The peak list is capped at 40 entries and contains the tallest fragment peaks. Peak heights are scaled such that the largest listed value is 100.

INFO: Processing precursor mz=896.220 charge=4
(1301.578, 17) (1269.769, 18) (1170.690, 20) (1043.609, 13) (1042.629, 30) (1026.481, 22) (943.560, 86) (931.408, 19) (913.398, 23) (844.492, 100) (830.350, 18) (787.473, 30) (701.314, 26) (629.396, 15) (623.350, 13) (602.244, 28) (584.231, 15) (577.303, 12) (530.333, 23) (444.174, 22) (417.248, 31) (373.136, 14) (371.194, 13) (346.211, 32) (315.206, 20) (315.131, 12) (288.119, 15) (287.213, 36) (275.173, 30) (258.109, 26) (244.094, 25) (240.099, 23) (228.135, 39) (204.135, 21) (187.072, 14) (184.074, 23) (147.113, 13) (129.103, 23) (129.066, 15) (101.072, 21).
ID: AGDAESAVETIEQLAATDAGEIGIVQVVGGTVLAAAGK
P(correct): 99%
Monoisotopic mass: 3580.8472 Da | Share of listed intensity explained: 90% | Bond coverage: 22 of 37 | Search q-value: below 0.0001 | Source protein: Coatomer subunit epsilon (NCU01002, Q1K8E3) | Species: Neurospora crassa | Order taken from the database: A1-G2, S6-A7, I11-Q13, L14-I24, G30-T31
Matched peaks: 147.113 y1+ | 204.135 y2+ | 275.173 y3+ | 346.211 y4+ | 417.248 y5+ | 530.333 y6+ | 629.396 y7+ | 315.206 y7++ | 787.473 y9+ | 844.492 y10+ | 943.560 y11+ | 1042.629 y12+ | 1170.690 y13+ | 1269.769 y14+ | 129.066 b2+ | 244.094 b3+ | 315.131 b4+ | 444.174 b5+ | 602.244 b7+ | 701.314 b8+ | 830.350 b9+ | 931.408 b10+ | 1301.578 b13+ | 129.103 y1-H2O+ | 584.231 b7-H2O+ | 913.398 b10-H2O+ | 1026.481 b11-H2O+ | 101.072 a2+ | 187.072 DA internal | 228.135 VQ internal | 240.099 EQ-H2O internal | 258.109 EQ internal | 288.119 AES internal | 371.194 IEQ internal | 373.136 GDAE internal

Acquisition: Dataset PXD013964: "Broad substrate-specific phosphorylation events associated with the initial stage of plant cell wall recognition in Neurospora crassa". Sample: Neurospora crassa. The sample: strain: FGSC 2489; genotype: wild type; medium: Vogel's salts, pre-grown on 2% sucrose; treatment: D-xylose; dose: 2 mM; time: 2 minute. For digestion, trypsin was used. Instrument | Q Exactive.